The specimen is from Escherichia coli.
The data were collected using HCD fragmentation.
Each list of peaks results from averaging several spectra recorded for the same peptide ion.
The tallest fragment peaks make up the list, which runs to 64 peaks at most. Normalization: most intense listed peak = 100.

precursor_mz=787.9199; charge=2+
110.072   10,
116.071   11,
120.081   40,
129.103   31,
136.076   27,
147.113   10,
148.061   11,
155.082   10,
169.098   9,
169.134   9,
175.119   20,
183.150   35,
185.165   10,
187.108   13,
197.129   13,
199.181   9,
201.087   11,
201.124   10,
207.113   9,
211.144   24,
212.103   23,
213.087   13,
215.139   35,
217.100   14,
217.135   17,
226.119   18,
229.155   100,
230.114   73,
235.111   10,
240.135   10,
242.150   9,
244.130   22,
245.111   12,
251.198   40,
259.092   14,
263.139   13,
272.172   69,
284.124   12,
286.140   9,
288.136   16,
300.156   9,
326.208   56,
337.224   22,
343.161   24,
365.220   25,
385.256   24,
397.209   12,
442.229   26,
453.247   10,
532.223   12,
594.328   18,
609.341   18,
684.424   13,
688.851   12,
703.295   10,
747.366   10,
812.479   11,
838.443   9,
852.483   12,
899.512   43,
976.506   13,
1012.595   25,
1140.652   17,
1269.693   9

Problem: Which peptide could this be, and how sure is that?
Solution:
- FSAEQLSQWLIPR | very high

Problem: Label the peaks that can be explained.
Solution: 272.172 is y2, 899.512 is y7, 120.081 is immonium F, 442.229 is internal AEQL, 1012.595 is y8, 385.256 is y3, 175.119 is y1, 1140.652 is y9, 288.136 is b3-H2O, 217.100 is b2-H2O, 684.424 is y5, 812.479 is y6, 235.111 is b2, 207.113 is a2, 1269.693 is y10

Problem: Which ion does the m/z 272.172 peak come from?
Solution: The signal at m/z 272.172 is annotated y2: the last 2 residues (PR), charge 1+.